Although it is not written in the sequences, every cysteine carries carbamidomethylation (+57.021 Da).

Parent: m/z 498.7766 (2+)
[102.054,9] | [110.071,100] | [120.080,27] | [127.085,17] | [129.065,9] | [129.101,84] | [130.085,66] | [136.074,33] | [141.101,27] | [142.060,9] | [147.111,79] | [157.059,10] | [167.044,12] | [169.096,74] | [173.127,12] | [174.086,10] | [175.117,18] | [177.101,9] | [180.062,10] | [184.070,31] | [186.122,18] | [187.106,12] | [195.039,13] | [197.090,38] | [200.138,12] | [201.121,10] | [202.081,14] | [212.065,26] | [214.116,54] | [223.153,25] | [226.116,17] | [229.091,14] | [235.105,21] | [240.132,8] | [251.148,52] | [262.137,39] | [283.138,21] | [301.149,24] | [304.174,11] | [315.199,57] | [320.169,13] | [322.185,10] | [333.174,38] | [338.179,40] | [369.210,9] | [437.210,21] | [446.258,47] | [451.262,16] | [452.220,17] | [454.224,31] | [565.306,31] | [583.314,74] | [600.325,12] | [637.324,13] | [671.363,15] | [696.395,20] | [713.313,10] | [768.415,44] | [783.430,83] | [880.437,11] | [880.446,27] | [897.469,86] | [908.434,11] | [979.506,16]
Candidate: VNSLHLADK - 50%; VNSIHLADK - 50%
Peak annotations, taking the likeliest candidate:
  110.071 imm H
  129.101 y1-H2O
  130.085 y1-NH3
  147.111 y1
  173.127 int. SL-CO
  174.086 int. NS-CO
  184.070 int. NS-H2O
  186.122 a2
  197.090 b2-NH3
  201.121 int. SL
  202.081 int. NS
  214.116 b2
  223.153 int. LH-CO
  251.148 int. LH
  262.137 y2
  283.138 b3-H2O
  301.149 b3
  320.169 int. SLH-H2O
  322.185 int. HLA
  333.174 y3
  338.179 int. SLH
  437.210 int. HLAD
  446.258 y4
  451.262 int. SLHL
  452.220 int. NSLH
  565.306 y5-H2O
  583.314 y5
  696.395 y6
  783.430 y7
  880.446 y8-NH3
  897.469 y8

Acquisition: The sample was digested using trypsin. Spectra from Q Exactive. Processing: isotope clusters collapsed and converted to charge 1; other peaks left as measured.